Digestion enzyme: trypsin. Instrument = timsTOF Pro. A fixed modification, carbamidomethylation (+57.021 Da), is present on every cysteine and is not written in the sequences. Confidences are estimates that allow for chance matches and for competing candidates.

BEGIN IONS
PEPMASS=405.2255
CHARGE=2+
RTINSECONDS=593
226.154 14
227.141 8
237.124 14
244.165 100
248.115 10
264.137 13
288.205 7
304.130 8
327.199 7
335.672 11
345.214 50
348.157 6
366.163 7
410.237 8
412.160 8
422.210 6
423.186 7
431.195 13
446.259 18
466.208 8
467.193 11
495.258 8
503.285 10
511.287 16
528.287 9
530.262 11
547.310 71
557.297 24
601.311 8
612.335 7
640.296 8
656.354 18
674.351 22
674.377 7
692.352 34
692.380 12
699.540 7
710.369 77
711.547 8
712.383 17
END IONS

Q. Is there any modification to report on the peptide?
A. Modifications to report: none.

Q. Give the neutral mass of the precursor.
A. Evaluating 2 × (m/z − 1.00728) gives 808.436 Da.

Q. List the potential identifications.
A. VYTTTPK, 99%

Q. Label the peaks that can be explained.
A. y2 (244.17); y6 (710.37); y5 (547.31); y3 (345.21); y6-H2O (692.35); y4 (446.26); y2-H2O (226.15); y2-NH3 (227.14); y3-H2O (327.20); YTT internal (366.16); YTT-H2O internal (348.16)

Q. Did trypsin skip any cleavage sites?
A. Zero.

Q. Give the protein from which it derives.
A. Small ribosomal subunit protein uS12 (rpsL, Q57CQ3), residues 37 to 43.